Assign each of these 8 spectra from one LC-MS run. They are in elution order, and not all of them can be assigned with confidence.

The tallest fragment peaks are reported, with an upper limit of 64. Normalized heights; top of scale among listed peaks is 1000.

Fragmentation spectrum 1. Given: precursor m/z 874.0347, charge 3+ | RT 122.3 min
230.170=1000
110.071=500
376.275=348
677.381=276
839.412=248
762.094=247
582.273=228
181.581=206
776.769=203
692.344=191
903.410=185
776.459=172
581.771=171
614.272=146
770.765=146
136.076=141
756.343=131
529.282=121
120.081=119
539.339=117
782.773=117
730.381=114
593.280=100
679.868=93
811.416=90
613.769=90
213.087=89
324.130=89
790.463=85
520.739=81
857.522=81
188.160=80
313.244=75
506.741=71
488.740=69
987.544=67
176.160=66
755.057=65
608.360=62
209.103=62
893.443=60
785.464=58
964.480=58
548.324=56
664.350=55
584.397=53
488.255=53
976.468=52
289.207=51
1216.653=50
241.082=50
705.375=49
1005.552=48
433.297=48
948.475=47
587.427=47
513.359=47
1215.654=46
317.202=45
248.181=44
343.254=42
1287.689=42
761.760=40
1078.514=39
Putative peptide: [+229.1629]-SM[+15.9949]EYFHADIS[+79.9663]QIS[+79.9663]S[+79.9663]YK[+229.1629]
P(correct): 0.75
Next best: anything else (0.25)
Assignments:
230.170=1000 <tag ion>
110.071=500 <imm(H)>
376.275=348 <y1>
677.381=276 <none>
839.412=248 <b5-64>
762.094=247 <none>
582.273=228 <none>
181.581=206 <none>
776.769=203 <none>
692.344=191 <b4-64>
903.410=185 <b5>
776.459=172 <none>
581.771=171 <none>
614.272=146 <none>
770.765=146 <none>
136.076=141 <imm(Y)>
756.343=131 <b4>
529.282=121 <b3-64>
120.081=119 <imm(F)>
539.339=117 <y2>
782.773=117 <none>
730.381=114 <none>
593.280=100 <b3>
679.868=93 <none>
811.416=90 <none>
613.769=90 <b8^2>
213.087=89 <none>
324.130=89 <internal-HAD>
790.463=85 <none>
520.739=81 <b6^2>
857.522=81 <none>
188.160=80 <none>
313.244=75 <none>
506.741=71 <none>
488.740=69 <none>
987.544=67 <none>
176.160=66 <none>
755.057=65 <none>
608.360=62 <y3-98>
209.103=62 <none>
893.443=60 <none>
785.464=58 <none>
964.480=58 <none>
548.324=56 <none>
664.350=55 <none>
584.397=53 <none>
488.255=53 <none>
976.468=52 <b6-64>
289.207=51 <a1>
1216.653=50 <none>
241.082=50 <none>
705.375=49 <none>
1005.552=48 <none>
433.297=48 <none>
948.475=47 <none>
587.427=47 <none>
513.359=47 <none>
1215.654=46 <none>
317.202=45 <b1>
248.181=44 <none>
343.254=42 <none>
1287.689=42 <none>
761.760=40 <none>
1078.514=39 <none>

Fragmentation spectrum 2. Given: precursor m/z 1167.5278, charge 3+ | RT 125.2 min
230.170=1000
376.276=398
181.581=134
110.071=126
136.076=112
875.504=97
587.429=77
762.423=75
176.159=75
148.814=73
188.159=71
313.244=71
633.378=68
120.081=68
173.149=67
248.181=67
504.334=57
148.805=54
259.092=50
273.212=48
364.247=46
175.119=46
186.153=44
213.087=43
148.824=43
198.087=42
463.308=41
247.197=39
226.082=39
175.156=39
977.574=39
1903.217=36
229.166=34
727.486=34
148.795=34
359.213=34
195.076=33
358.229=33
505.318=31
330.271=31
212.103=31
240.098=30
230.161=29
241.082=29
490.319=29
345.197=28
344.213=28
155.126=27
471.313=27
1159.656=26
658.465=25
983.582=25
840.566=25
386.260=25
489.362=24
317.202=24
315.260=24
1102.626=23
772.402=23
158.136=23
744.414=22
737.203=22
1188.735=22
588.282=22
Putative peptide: [+229.1629]-K[+229.1629]AS[+79.9663]LTTQS[+79.9663]TS[+79.9663]NNT[+79.9663]NDGNILEEQK[+229.1629]
P(correct): 0.10
Next best: [+229.1629]-K[+229.1629]AS[+79.9663]LTTQS[+79.9663]T[+79.9663]S[+79.9663]NNTNDGNILEEQK[+229.1629] (0.10); [+229.1629]-K[+229.1629]AS[+79.9663]LTT[+79.9663]QS[+79.9663]TS[+79.9663]NNTNDGNILEEQK[+229.1629] (0.10); [+229.1629]-K[+229.1629]AS[+79.9663]LTTQS[+79.9663]T[+79.9663]SNNT[+79.9663]NDGNILEEQK[+229.1629] (0.10); anything else (0.60)
Positional isomers that this scan does not fully resolve.
Assignments for the first candidate:
230.170=1000 <tag ion>
376.276=398 <y1>
181.581=134 <none>
110.071=126 <none>
136.076=112 <none>
875.504=97 <y5>
587.429=77 <b1>
762.423=75 <y4>
176.159=75 <none>
148.814=73 <none>
188.159=71 <none>
313.244=71 <none>
633.378=68 <y3>
120.081=68 <none>
173.149=67 <none>
248.181=67 <none>
504.334=57 <y2>
148.805=54 <none>
259.092=50 <none>
273.212=48 <none>
364.247=46 <b3-98^2>
175.119=46 <none>
186.153=44 <none>
213.087=43 <none>
148.824=43 <none>
198.087=42 <none>
463.308=41 <none>
247.197=39 <none>
226.082=39 <none>
175.156=39 <none>
977.574=39 <none>
1903.217=36 <none>
229.166=34 <none>
727.486=34 <b3-98>
148.795=34 <none>
359.213=34 <none>
195.076=33 <none>
358.229=33 <none>
505.318=31 <none>
330.271=31 <none>
212.103=31 <none>
240.098=30 <none>
230.161=29 <none>
241.082=29 <none>
490.319=29 <none>
345.197=28 <none>
344.213=28 <none>
155.126=27 <none>
471.313=27 <b5-98^2>
1159.656=26 <y8>
658.465=25 <b2>
983.582=25 <none>
840.566=25 <b4-98>
386.260=25 <none>
489.362=24 <none>
317.202=24 <none>
315.260=24 <none>
1102.626=23 <y7>
772.402=23 <none>
158.136=23 <none>
744.414=22 <y4-18>
737.203=22 <none>
1188.735=22 <none>
588.282=22 <none>

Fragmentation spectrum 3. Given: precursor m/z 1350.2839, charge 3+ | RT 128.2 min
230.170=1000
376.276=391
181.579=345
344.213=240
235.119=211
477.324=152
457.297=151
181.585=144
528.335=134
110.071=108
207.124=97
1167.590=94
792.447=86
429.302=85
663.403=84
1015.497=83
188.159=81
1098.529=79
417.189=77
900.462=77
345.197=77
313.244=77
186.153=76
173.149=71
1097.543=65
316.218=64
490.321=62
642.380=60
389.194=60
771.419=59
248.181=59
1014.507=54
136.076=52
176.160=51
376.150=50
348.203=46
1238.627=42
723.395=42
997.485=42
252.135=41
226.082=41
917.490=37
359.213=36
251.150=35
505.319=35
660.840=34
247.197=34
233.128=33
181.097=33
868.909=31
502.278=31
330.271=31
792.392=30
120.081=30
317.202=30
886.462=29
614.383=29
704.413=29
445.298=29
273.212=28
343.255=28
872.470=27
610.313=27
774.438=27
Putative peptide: [+229.1629]-NLANEENT[+79.9663]PT[+79.9663]APHLIENQYAAEAPYDEWTK[+229.1629] with an M+1 precursor
P(correct): 0.30
Next best: [+229.1629]-NLANEENT[+79.9663]PTAPHLIENQY[+79.9663]AAEAPYDEWTK[+229.1629] with an M+1 precursor (0.20); [+229.1629]-NLANEENTPT[+79.9663]APHLIENQY[+79.9663]AAEAPYDEWTK[+229.1629] with an M+1 precursor (0.15); [+229.1629]-NLANEENT[+79.9663]PT[+79.9663]APHLIEN[+0.9840]QYAAEAPYDEWTK[+229.1629] (0.10); anything else (0.25)
Assignments for the first candidate:
230.170=1000 <tag ion>
376.276=391 <y1>
181.579=345 <none>
344.213=240 <b1>
235.119=211 <none>
477.324=152 <y2>
457.297=151 <b2>
181.585=144 <none>
528.335=134 <b3>
110.071=108 <imm(H)>
207.124=97 <none>
1167.590=94 <y7>
792.447=86 <y4>
429.302=85 <a2>
663.403=84 <y3>
1015.497=83 <none>
188.159=81 <none>
1098.529=79 <none>
417.189=77 <none>
900.462=77 <b6>
345.197=77 <none>
313.244=77 <none>
186.153=76 <none>
173.149=71 <none>
1097.543=65 <b8-98>
316.218=64 <a1>
490.321=62 <none>
642.380=60 <b4>
389.194=60 <none>
771.419=59 <b5>
248.181=59 <none>
1014.507=54 <b7>
136.076=52 <imm(Y)>
176.160=51 <none>
376.150=50 <internal-PYD>
348.203=46 <internal-PHL>
1238.627=42 <y8>
723.395=42 <none>
997.485=42 <b7-17>
252.135=41 <none>
226.082=41 <none>
917.490=37 <none>
359.213=36 <none>
251.150=35 <none>
505.319=35 <none>
660.840=34 <none>
247.197=34 <none>
233.128=33 <none>
181.097=33 <none>
868.909=31 <none>
502.278=31 <none>
330.271=31 <none>
792.392=30 <none>
120.081=30 <none>
317.202=30 <none>
886.462=29 <none>
614.383=29 <a4>
704.413=29 <none>
445.298=29 <none>
273.212=28 <none>
343.255=28 <none>
872.470=27 <a6>
610.313=27 <none>
774.438=27 <y4-18>

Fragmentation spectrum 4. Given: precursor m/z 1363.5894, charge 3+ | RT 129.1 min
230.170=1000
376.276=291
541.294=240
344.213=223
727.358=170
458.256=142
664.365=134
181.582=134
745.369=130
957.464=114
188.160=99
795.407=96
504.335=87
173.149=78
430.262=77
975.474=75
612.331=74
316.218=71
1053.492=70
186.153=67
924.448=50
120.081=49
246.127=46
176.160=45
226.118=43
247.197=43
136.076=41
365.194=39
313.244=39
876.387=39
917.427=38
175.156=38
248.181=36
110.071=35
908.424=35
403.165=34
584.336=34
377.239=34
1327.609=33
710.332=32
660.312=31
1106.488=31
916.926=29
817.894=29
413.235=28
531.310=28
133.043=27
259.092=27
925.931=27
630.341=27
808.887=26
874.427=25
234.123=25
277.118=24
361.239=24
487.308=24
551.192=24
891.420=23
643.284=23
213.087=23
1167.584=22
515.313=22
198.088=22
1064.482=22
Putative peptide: [+229.1629]-NNTADFT[+79.9663]PQRYDTDQT[+79.9663]INFEC[+57.0215]IEEMC[+57.0215]QK[+229.1629] with an M+2 precursor
P(correct): 0.75
Next best: [+229.1629]-NNTADFT[+79.9663]PQRYDT[+79.9663]DQTINFEC[+57.0215]IEEMC[+57.0215]QK[+229.1629] with an M+2 precursor (0.10); anything else (0.15)
Positional isomers that this scan does not fully resolve.
Assignments for the first candidate:
230.170=1000 <tag ion>
376.276=291 <y1>
541.294=240 <b3-18>
344.213=223 <b1>
727.358=170 <b5-18>
458.256=142 <b2>
664.365=134 <y3>
181.582=134 <none>
745.369=130 <b5>
957.464=114 <none>
188.160=99 <none>
795.407=96 <y4>
504.335=87 <y2>
173.149=78 <none>
430.262=77 <a2>
975.474=75 <b7-98>
612.331=74 <b4-18>
316.218=71 <a1>
1053.492=70 <y6>
186.153=67 <none>
924.448=50 <y5>
120.081=49 <imm(F)>
246.127=46 <none>
176.160=45 <none>
226.118=43 <internal-PQ>
247.197=43 <none>
136.076=41 <imm(Y)>
365.194=39 <none>
313.244=39 <none>
876.387=39 <none>
917.427=38 <none>
175.156=38 <none>
248.181=36 <none>
110.071=35 <none>
908.424=35 <none>
403.165=34 <internal-EC[+57.0215]I>
584.336=34 <none>
377.239=34 <none>
1327.609=33 <none>
710.332=32 <none>
660.312=31 <internal-PQRYD>
1106.488=31 <none>
916.926=29 <none>
817.894=29 <b12-98^2>
413.235=28 <none>
531.310=28 <a3>
133.043=27 <imm(C(cam))>
259.092=27 <internal-EE>
925.931=27 <b14-98^2>
630.341=27 <b4>
808.887=26 <none>
874.427=25 <b6-18>
234.123=25 <none>
277.118=24 <internal-FE>
361.239=24 <none>
487.308=24 <y2-17>
551.192=24 <internal-NFEC[+57.0215]>
891.420=23 <none>
643.284=23 <none>
213.087=23 <none>
1167.584=22 <none>
515.313=22 <none>
198.088=22 <none>
1064.482=22 <none>

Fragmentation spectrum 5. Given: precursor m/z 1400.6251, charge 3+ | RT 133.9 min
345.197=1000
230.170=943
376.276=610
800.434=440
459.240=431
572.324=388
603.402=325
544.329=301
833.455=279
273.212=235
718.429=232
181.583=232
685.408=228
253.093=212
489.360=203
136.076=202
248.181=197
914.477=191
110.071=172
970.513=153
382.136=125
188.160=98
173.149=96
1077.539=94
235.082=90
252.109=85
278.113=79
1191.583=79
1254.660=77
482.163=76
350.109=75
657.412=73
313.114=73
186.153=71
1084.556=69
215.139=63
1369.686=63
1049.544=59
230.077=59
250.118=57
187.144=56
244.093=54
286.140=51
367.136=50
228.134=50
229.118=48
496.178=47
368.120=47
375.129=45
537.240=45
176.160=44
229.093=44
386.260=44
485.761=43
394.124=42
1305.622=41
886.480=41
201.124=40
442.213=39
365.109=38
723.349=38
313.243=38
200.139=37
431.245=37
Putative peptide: [+229.1629]-N[+0.9840]NIIDNY[+79.9663]NNY[+79.9663]DDINSSNEITIDGLNHDDNIK[+229.1629] with an M+1 precursor
P(correct): 0.85
Next best: anything else (0.15)
Assignments:
345.197=1000 <b1>
230.170=943 <tag ion>
376.276=610 <y1>
800.434=440 <b5>
459.240=431 <b2>
572.324=388 <b3>
603.402=325 <y3>
544.329=301 <a3>
833.455=279 <y5>
273.212=235 <none>
718.429=232 <y4>
181.583=232 <none>
685.408=228 <b4>
253.093=212 <internal-HD>
489.360=203 <y2>
136.076=202 <imm(Y)>
248.181=197 <none>
914.477=191 <b6>
110.071=172 <imm(H)>
970.513=153 <y6>
382.136=125 <none>
188.160=98 <none>
173.149=96 <none>
1077.539=94 <none>
235.082=90 <none>
252.109=85 <internal-NH>
278.113=79 <none>
1191.583=79 <none>
1254.660=77 <y9>
482.163=76 <internal-NHDD>
350.109=75 <none>
657.412=73 <a4>
313.114=73 <none>
186.153=71 <none>
1084.556=69 <y7>
215.139=63 <internal-IT>
1369.686=63 <y10>
1049.544=59 <none>
230.077=59 <internal-DN>
250.118=57 <none>
187.144=56 <internal-IT-28>
244.093=54 <internal-NE>
286.140=51 <internal-IDG>
367.136=50 <internal-NHD>
228.134=50 <internal-NI>
229.118=48 <internal-ID>
496.178=47 <none>
368.120=47 <internal-HDD>
375.129=45 <none>
537.240=45 <none>
176.160=44 <none>
229.093=44 <internal-NN>
386.260=44 <none>
485.761=43 <y6^2>
394.124=42 <none>
1305.622=41 <none>
886.480=41 <a6>
201.124=40 <internal-ID-28>
442.213=39 <b2-17>
365.109=38 <none>
723.349=38 <none>
313.243=38 <none>
200.139=37 <internal-NI-28>
431.245=37 <a2>

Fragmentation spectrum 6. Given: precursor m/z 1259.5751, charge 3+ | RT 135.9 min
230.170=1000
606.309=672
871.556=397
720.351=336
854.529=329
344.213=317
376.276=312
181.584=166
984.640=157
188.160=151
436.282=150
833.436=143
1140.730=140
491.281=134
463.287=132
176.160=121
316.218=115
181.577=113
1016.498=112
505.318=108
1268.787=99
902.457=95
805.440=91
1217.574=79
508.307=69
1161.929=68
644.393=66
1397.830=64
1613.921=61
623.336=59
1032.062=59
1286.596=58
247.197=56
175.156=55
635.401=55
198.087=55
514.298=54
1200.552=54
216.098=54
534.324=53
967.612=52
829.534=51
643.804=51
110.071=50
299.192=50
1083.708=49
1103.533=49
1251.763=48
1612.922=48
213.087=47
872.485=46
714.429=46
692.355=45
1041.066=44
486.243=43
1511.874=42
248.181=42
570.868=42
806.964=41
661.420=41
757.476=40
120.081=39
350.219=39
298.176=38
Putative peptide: [+229.1629]-NFDNLS[+79.9663]NSNS[+79.9663]QIT[+79.9663]EMTNEQGVIPLREK[+229.1629]
P(correct): 0.65
Next best: [+229.1629]-NFDNLSNS[+79.9663]NS[+79.9663]QIT[+79.9663]EMTNEQGVIPLREK[+229.1629] (0.25)
Positional isomers that this scan does not fully resolve.
Assignments for the first candidate:
230.170=1000 <tag ion>
606.309=672 <b3>
871.556=397 <y5>
720.351=336 <b4>
854.529=329 <y5-17>
344.213=317 <b1>
376.276=312 <y1>
181.584=166 <none>
984.640=157 <y6>
188.160=151 <none>
436.282=150 <y5^2>
833.436=143 <b5>
1140.730=140 <y8>
491.281=134 <b2>
463.287=132 <a2>
176.160=121 <none>
316.218=115 <a1>
181.577=113 <none>
1016.498=112 <b7-98>
505.318=108 <y2>
1268.787=99 <y9>
902.457=95 <b6-98>
805.440=91 <a5>
1217.574=79 <b9-98>
508.307=69 <none>
1161.929=68 <none>
644.393=66 <y3-17>
1397.830=64 <y10>
1613.921=61 <y12+i>
623.336=59 <none>
1032.062=59 <none>
1286.596=58 <none>
247.197=56 <none>
175.156=55 <none>
635.401=55 <none>
198.087=55 <internal-TN-18>
514.298=54 <none>
1200.552=54 <none>
216.098=54 <internal-TN>
534.324=53 <none>
967.612=52 <y6-17>
829.534=51 <none>
643.804=51 <none>
110.071=50 <none>
299.192=50 <none>
1083.708=49 <y7>
1103.533=49 <b8-98>
1251.763=48 <y9-17>
1612.922=48 <y12>
213.087=47 <none>
872.485=46 <y13^2>
714.429=46 <none>
692.355=45 <a4>
1041.066=44 <none>
486.243=43 <none>
1511.874=42 <y11>
248.181=42 <none>
570.868=42 <y8^2>
806.964=41 <y12^2>
661.420=41 <y3>
757.476=40 <y4-17>
120.081=39 <imm(F)>
350.219=39 <none>
298.176=38 <none>

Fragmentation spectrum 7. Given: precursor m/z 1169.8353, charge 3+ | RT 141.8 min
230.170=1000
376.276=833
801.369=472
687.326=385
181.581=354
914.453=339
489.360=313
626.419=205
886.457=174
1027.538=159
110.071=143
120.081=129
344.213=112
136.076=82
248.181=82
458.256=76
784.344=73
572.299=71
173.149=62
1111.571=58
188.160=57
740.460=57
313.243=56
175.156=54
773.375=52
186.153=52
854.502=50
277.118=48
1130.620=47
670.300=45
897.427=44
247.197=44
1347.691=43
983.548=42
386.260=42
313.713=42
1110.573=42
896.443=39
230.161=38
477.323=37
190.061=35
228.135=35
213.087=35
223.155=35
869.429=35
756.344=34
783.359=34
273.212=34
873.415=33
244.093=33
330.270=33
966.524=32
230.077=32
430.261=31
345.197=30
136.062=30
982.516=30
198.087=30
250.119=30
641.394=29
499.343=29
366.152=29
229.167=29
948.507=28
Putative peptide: [+229.1629]-NNNDNILT[+79.9663]S[+79.9663]NS[+79.9663]GSDDISFFENNHIK[+229.1629]
P(correct): 0.20
Next best: [+229.1629]-NNNDNILT[+79.9663]S[+79.9663]NSGS[+79.9663]DDISFFENNHIK[+229.1629] (0.15); [+229.1629]-NNNDNILT[+79.9663]SNS[+79.9663]GS[+79.9663]DDISFFENNHIK[+229.1629] (0.15); [+229.1629]-NNNDNILT[+79.9663]S[+79.9663]NSGSDDIS[+79.9663]FFENNHIK[+229.1629] (0.10); anything else (0.40)
Positional isomers that this scan does not fully resolve.
Assignments for the first candidate:
230.170=1000 <tag ion>
376.276=833 <y1>
801.369=472 <b5>
687.326=385 <b4>
181.581=354 <none>
914.453=339 <b6>
489.360=313 <y2>
626.419=205 <y3>
886.457=174 <a6>
1027.538=159 <b7>
110.071=143 <imm(H)>
120.081=129 <imm(F)>
344.213=112 <b1>
136.076=82 <none>
248.181=82 <none>
458.256=76 <b2>
784.344=73 <b5-17>
572.299=71 <b3>
173.149=62 <none>
1111.571=58 <b8-98+i>
188.160=57 <none>
740.460=57 <y4>
313.243=56 <none>
175.156=54 <none>
773.375=52 <a5>
186.153=52 <none>
854.502=50 <y5>
277.118=48 <internal-FE>
1130.620=47 <y7>
670.300=45 <b4-17>
897.427=44 <b6-17>
247.197=44 <none>
1347.691=43 <y9-17>
983.548=42 <y6>
386.260=42 <none>
313.713=42 <y3^2>
1110.573=42 <b8-98>
896.443=39 <b6-18>
230.161=38 <none>
477.323=37 <none>
190.061=35 <none>
228.135=35 <internal-NI>
213.087=35 <none>
223.155=35 <none>
869.429=35 <none>
756.344=34 <none>
783.359=34 <b5-18>
273.212=34 <none>
873.415=33 <none>
244.093=33 <internal-EN>
330.270=33 <none>
966.524=32 <y6-17>
230.077=32 <internal-ND>
430.261=31 <a2>
345.197=30 <none>
136.062=30 <none>
982.516=30 <none>
198.087=30 <none>
250.119=30 <none>
641.394=29 <none>
499.343=29 <none>
366.152=29 <internal-NNH>
229.167=29 <none>
948.507=28 <none>

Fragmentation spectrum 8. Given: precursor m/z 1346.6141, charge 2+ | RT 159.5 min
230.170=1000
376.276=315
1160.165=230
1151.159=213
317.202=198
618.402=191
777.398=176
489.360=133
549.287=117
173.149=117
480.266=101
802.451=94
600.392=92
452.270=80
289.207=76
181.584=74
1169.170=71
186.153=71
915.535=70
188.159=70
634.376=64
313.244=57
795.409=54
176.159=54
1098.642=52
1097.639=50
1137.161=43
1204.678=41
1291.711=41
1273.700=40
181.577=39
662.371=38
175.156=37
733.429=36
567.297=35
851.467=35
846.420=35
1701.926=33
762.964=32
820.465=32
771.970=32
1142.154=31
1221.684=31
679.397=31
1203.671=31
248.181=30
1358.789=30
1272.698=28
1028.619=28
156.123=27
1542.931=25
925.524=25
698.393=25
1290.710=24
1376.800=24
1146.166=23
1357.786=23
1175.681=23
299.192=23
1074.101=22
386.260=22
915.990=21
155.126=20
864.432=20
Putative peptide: [+229.1629]-SYS[+79.9663]LDS[+79.9663]K[+229.1629]S[+79.9663]IIS[+79.9663]DELK[+229.1629]
P(correct): 0.85
Next best: anything else (0.15)
Assignments:
230.170=1000 <tag ion>
376.276=315 <y1>
1160.165=230 <none>
1151.159=213 <none>
317.202=198 <b1>
618.402=191 <y3>
777.398=176 <b5-98>
489.360=133 <y2>
549.287=117 <b3-98>
173.149=117 <none>
480.266=101 <b2>
802.451=94 <y5-98>
600.392=92 <y3-18>
452.270=80 <a2>
289.207=76 <a1>
181.584=74 <none>
1169.170=71 <none>
186.153=71 <none>
915.535=70 <y6-98>
188.159=70 <none>
634.376=64 <none>
313.244=57 <none>
795.409=54 <none>
176.159=54 <none>
1098.642=52 <none>
1097.639=50 <none>
1137.161=43 <none>
1204.678=41 <none>
1291.711=41 <none>
1273.700=40 <none>
181.577=39 <none>
662.371=38 <b4-98>
175.156=37 <none>
733.429=36 <y4>
567.297=35 <none>
851.467=35 <none>
846.420=35 <none>
1701.926=33 <none>
762.964=32 <none>
820.465=32 <none>
771.970=32 <none>
1142.154=31 <none>
1221.684=31 <none>
679.397=31 <none>
1203.671=31 <none>
248.181=30 <none>
1358.789=30 <none>
1272.698=28 <none>
1028.619=28 <y7-98>
156.123=27 <none>
1542.931=25 <none>
925.524=25 <none>
698.393=25 <none>
1290.710=24 <none>
1376.800=24 <none>
1146.166=23 <none>
1357.786=23 <none>
1175.681=23 <none>
299.192=23 <none>
1074.101=22 <none>
386.260=22 <none>
915.990=21 <none>
155.126=20 <none>
864.432=20 <none>

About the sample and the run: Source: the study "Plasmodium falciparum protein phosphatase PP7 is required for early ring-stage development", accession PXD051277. Species sampled: Plasmodium falciparum 3D7. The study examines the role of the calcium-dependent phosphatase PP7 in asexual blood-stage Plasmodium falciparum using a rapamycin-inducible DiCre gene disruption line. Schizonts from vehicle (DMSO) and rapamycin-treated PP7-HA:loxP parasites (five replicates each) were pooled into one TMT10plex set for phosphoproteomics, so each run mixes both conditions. Saponin-lysed schizont pellets, urea lysis, LysC/trypsin digestion, TMT10plex labelling and pooling, SMOAC (TiO2 then Fe-NTA) phosphopeptide enrichment, basic reversed-phase fractionation; Orbitrap Eclipse with HCD MS2 or SPS-MS3 acquisition. Sample details: strain: 3D7 DiCre PP7-HA:loxP; material: schizonts (saponin-lysed parasite pellet); medium: RPMI 1640 with Albumax II in human erythrocytes; extract: SMOAC phosphopeptide enrichment, basic reversed-phase fractionation; tmt channels: vehicle (DMSO) vs rapamycin-induced PP7 disruption, 5 each; fraction: fraction 4. The protease used was trypsin. Spectra from Orbitrap Eclipse, fragmentation method HCD.